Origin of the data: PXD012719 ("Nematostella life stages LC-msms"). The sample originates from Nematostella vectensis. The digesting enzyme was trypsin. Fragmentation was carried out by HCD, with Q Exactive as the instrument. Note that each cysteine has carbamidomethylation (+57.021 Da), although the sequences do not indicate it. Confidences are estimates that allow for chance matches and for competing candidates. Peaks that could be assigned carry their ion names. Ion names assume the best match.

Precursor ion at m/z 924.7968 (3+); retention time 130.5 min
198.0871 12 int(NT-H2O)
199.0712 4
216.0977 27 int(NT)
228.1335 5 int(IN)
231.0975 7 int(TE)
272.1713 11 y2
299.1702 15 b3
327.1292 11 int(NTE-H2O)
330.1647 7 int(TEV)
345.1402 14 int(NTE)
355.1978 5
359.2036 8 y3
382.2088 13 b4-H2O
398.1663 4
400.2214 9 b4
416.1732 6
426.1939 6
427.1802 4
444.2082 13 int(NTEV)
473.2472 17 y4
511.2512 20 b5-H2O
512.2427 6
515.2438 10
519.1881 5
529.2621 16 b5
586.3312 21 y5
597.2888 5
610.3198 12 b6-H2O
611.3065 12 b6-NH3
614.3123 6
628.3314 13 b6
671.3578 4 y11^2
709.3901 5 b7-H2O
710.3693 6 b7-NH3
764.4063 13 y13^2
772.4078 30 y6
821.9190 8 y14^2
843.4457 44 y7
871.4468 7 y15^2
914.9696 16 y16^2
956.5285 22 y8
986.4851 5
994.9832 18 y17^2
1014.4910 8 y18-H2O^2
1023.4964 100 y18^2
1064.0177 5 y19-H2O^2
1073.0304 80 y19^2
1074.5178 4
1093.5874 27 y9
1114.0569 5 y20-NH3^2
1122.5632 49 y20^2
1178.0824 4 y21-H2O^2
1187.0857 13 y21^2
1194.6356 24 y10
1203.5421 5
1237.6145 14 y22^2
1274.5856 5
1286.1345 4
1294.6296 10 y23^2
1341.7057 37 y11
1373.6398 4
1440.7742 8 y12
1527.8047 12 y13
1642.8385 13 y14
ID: AINTEVVGCSVDSVFTHLAWINSPR, probability 0.99
Chemical formula: C122H190N34O38S
Error: -0.6 ppm
Matched intensity: 90%
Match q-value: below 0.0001
From protein: thioredoxin-dependent peroxiredoxin (NEMVEDRAFT_v1g188090, A7SC77)
Taxon: Nematostella vectensis
Neutral mass: 2771.369 Da
Stretches of unproven order: A1-I2, P24-R25